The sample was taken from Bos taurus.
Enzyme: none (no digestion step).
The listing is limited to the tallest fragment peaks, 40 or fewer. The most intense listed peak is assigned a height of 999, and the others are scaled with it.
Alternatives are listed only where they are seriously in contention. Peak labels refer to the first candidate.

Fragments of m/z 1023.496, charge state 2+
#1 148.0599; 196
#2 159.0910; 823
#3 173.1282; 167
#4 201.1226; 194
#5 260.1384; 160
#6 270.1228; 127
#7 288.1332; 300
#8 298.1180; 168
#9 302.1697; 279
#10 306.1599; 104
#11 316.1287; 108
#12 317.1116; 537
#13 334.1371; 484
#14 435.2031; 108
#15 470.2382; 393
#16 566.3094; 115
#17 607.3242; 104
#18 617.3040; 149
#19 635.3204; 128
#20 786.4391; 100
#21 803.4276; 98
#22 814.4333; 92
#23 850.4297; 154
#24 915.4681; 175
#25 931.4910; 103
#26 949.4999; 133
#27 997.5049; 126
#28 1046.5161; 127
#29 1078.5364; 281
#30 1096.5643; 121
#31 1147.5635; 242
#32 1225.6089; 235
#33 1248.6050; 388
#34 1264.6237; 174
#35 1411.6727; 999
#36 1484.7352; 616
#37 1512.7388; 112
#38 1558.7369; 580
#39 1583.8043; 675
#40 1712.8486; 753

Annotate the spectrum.
y1 +E 148.0599
y2 +W 334.1371
y6 803.4276
y7 +Q 931.4910
y8 +D 1046.5161
y9 +T 1147.5635
y10 +T 1248.6050
y11 +Y 1411.6727
y12 +F 1558.7369
b2 +SL 201.1226
b3 +T 302.1697
b5 +WF 635.3204
b12 1484.7352
b13 +V 1583.8043
b14 +E 1712.8486
y2-H2O 316.1287
b4-H2O 470.2382
b5-H2O 617.3040
a2 173.1282
a5 607.3242
int(TW-CO) 260.1384
int(TW-H2O) 270.1228
int(TW) 288.1332
int(TWF) 435.2031
immonium W 159.0910

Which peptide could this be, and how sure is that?
#1 SLTWFYTTDQKIVEWE (confident)

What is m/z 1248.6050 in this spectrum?
You are looking at y10 at m/z 1248.6050, which corresponds to the last 10 residues (TTDQKIVEWE), charge 1+.

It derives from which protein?
CD48 molecule (CD48, Q2KHZ6), residues 52 to 67.

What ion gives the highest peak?
The ion at m/z 1411.6727 is y11, corresponding to the last 11 residues (YTTDQKIVEWE), charge 1+.